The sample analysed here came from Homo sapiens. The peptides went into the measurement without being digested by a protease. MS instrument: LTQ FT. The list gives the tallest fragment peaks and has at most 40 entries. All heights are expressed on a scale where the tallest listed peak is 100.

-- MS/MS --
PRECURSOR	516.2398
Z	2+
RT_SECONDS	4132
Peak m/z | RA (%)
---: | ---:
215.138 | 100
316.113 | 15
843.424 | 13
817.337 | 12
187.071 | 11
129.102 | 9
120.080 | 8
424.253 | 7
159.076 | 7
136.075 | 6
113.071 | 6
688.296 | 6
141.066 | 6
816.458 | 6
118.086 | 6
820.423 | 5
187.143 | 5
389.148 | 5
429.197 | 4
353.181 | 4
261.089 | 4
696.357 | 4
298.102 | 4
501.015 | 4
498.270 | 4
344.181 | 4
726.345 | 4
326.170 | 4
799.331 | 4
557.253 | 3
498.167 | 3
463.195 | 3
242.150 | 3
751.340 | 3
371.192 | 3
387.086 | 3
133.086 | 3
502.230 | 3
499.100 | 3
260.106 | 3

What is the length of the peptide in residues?
9 amino acid residues.

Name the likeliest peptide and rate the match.
GEELQMEPV, probability 0.99

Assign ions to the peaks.
y1 (118.086); y2 (215.138); y3 (344.181); b2 (187.071); b3 (316.113); b4 (429.197); b5 (557.253); b6 (688.296); b7 (817.337); y3-H2O (326.170); b3-H2O (298.102); b7-H2O (799.331); a2 (159.076); int LQ (242.150); int QM (260.106); int ME (261.089); int ELQ-H2O (353.181); int ELQ (371.192); int QME (389.148); int ELQM (502.230)

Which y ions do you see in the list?
y1, y2 and y3.

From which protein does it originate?
Prenylated Rab acceptor protein 1 (RABAC1, Q9UI14), residues 177 to 185.